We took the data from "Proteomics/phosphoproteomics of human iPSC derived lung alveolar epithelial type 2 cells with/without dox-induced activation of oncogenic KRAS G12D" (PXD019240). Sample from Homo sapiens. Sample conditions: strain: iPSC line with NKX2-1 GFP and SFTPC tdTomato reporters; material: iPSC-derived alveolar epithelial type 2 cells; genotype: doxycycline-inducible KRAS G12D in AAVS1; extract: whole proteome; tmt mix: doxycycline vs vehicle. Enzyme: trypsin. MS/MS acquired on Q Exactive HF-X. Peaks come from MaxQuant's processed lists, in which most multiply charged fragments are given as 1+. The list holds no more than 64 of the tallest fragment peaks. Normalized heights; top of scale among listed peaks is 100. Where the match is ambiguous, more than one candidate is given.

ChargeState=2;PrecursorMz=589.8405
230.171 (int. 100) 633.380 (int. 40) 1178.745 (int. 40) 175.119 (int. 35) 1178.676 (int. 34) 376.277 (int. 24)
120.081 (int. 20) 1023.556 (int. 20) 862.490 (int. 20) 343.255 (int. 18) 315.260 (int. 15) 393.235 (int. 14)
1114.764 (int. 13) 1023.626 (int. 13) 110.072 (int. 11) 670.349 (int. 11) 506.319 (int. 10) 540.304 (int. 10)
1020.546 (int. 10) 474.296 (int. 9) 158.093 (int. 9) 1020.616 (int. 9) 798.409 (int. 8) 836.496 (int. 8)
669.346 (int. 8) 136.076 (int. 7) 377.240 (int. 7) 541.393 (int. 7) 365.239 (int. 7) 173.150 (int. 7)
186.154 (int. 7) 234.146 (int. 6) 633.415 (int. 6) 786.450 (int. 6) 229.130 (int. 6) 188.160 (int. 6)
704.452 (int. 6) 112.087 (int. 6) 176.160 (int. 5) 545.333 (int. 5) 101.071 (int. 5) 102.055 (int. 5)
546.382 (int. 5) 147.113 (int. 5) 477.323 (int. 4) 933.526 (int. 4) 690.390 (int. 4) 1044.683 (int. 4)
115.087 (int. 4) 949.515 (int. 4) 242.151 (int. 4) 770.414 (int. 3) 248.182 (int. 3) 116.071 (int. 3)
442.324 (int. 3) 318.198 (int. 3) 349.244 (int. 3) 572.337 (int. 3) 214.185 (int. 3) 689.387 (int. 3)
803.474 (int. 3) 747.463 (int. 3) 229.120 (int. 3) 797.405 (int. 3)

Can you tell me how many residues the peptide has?
It has 8 residues.

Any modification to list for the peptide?
Yes. To report: a TMT 6/10/11-plex tag on the N-terminus.

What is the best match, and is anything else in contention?
[TMT6plex]-YLQLDAAR (confidence 0.99)

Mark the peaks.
{"immonium Q": 101.071, "immonium R-NH3": 112.087, "immonium Y": 136.076, "y1-NH3": 158.093, "y1": 175.119, "y2-NH3": 229.130, "tag ion": 230.171, "a1": 365.239, "b1": 393.235, "b2": 506.319, "b4": 747.463, "y7": 786.450, "b5": 862.490, "b6": 933.526, "parent": 1178.676}